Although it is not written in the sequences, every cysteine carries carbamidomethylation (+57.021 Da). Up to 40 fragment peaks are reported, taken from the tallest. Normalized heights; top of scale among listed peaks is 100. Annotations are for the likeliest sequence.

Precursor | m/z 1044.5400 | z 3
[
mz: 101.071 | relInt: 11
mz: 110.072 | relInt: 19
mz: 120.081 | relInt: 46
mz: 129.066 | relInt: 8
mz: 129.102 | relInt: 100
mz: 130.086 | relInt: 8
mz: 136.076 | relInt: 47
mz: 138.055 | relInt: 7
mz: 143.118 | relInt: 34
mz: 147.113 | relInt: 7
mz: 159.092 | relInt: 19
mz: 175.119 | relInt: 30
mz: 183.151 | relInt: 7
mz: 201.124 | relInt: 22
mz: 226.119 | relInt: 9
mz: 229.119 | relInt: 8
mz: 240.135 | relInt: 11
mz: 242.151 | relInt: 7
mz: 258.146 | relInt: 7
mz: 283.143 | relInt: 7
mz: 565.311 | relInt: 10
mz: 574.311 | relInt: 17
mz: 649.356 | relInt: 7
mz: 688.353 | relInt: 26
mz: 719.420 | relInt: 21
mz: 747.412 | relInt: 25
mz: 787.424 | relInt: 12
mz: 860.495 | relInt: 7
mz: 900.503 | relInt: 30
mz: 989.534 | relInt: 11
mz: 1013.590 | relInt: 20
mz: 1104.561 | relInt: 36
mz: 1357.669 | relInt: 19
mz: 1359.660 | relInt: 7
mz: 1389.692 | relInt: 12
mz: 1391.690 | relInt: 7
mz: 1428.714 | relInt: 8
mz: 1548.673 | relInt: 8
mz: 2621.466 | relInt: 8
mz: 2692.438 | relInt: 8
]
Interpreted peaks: 175.119 [y1 +R], 574.311 [y4 +WVN], 688.353 [y5 +N], 787.424 [y6 +V], 900.503 [y7 +I], 1013.590 [y8 +I], 1357.669 [y11 +NDD], 1428.714 [y12 +A], 747.412 [b6], 860.495 [b7 +L], 989.534 [b8 +E], 1104.561 [b9 +D], 1389.692 [b12 +LGD], 719.420 [a6], 201.124 [int DL-CO], 229.119 [int DL], 101.071 [imm(Q)], 136.076 [imm(Y)], 159.092 [imm(W)]
Assignment: RYTLNVLEDLGDGQKANDDIIVNWVNR isolated at M+1 (90%)
PTMs: none
Theoretical neutral mass: 3129.5843 Da
Explained intensity: 53%
From protein: Plastin-3 (PLS3, P13797)
Organism: Homo sapiens
Residues the ladder does not order: R1-V6, L10-D12, G13-K15, N17-D19, W24-N26

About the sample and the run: organism=Homo sapiens. Experimental condition: strain: HUVEC (primary human umbilical vein endothelial cells); material: endothelial cells; extract: cytoplasmic protein fraction; treatment: untreated control; method: Q Exactive, data-dependent acquisition, label-free. Peptides were produced with trypsin as the protease. Frag. method: HCD.